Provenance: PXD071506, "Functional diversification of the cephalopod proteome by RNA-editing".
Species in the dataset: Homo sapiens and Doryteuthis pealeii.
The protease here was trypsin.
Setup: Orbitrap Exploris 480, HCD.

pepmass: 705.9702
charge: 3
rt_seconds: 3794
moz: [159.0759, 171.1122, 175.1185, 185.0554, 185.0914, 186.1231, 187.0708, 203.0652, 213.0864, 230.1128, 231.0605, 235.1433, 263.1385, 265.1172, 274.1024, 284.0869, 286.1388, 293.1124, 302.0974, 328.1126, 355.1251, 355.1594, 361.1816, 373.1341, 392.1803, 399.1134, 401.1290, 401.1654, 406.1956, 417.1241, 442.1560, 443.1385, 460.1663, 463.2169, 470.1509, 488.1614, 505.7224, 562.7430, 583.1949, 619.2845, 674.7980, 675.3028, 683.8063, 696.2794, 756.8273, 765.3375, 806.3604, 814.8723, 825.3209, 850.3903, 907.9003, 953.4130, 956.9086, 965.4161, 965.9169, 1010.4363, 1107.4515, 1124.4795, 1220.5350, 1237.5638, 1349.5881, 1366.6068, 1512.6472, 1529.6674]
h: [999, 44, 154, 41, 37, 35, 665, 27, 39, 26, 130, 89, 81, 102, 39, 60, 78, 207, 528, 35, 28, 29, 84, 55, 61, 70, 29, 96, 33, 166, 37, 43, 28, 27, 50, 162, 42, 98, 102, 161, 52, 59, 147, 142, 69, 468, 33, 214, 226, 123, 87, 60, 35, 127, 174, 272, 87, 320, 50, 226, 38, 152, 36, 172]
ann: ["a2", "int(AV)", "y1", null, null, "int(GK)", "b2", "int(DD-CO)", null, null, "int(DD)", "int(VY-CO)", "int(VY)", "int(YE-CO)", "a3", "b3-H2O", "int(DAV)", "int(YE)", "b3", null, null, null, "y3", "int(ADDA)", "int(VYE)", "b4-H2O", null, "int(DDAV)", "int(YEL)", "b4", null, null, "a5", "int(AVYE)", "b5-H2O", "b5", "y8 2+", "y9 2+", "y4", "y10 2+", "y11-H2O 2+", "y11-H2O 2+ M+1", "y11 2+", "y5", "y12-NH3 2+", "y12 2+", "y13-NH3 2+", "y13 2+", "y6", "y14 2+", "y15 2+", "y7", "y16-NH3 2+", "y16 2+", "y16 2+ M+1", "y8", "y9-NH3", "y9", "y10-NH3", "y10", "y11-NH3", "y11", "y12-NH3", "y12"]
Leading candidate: DADDAVYELNGKELC[Cysteinyl]GER [90%]
Modified residues: cysteinylation on C15
Molecular formula: C85H134N24O35S2
Calculated monoisotopic mass: 2114.8885 Da
Share of listed intensity explained: 96%
Cleavages seen: 15 of 17
Protein match: Serine/arginine-rich splicing factor 6 (SRSF6, Q13247)